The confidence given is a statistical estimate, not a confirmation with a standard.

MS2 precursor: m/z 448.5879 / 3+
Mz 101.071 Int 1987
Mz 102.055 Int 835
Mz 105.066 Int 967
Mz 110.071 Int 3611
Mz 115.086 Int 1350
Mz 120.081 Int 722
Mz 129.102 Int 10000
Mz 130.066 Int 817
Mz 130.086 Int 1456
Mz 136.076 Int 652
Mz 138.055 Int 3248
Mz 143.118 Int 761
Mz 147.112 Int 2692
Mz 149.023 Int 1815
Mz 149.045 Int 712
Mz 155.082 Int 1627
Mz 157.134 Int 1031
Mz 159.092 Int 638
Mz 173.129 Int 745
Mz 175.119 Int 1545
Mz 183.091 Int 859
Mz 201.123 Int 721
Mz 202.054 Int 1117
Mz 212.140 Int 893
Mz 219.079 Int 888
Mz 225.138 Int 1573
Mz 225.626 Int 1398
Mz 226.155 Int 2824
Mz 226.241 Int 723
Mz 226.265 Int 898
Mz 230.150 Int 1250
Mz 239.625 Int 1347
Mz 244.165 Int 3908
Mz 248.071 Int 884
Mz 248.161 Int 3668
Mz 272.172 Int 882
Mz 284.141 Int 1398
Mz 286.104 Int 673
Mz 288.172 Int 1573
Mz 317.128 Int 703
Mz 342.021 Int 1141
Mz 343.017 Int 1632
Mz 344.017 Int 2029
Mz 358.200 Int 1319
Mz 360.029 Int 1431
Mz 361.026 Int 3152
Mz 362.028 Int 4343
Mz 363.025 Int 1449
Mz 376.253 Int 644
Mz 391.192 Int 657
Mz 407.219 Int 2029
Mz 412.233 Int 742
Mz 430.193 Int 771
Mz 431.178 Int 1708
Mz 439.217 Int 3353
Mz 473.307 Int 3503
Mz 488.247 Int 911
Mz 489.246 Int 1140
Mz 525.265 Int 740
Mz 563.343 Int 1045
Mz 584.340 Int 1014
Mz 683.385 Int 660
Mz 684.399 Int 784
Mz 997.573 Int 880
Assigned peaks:
147.112	y_1 +K
248.161	y_2 +T
376.253	y_3 +K
473.307	y_4 +P
997.573	y_8
563.343	y_9^2 +K
219.079	b_2 +AM(ox)
129.102	y_1-H2O
130.086	y_1-NH3
230.150	y_2-H2O
584.340	y_5-NH3
155.082	b_2-CH4SO
101.071	immonium Q
159.092	immonium W
Assignment: AM(ox)KPWIQPKTK
Estimated confidence: almost certain, 99%
Close rivals: n/a
Mods: oxidation on M2
Calculated monoisotopic mass: 1342.7431 Da
Precursor mass error: -0.9 ppm
Bonds covered: 6 of 10
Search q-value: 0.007
Source protein: Alpha-S2-casein (CSN1S2, P02663)
Protein's organism: Bos taurus
Precursor neutral mass: 1342.742 Da
Order not shown by the fragments: A1-M2, P4-Q7

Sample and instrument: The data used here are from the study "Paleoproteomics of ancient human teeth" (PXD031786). This one is from Homo sapiens. The sample: material: ancient tooth. Cleavage enzyme: trypsin. Tandem mass spectra were obtained on Orbitrap Exploris 480.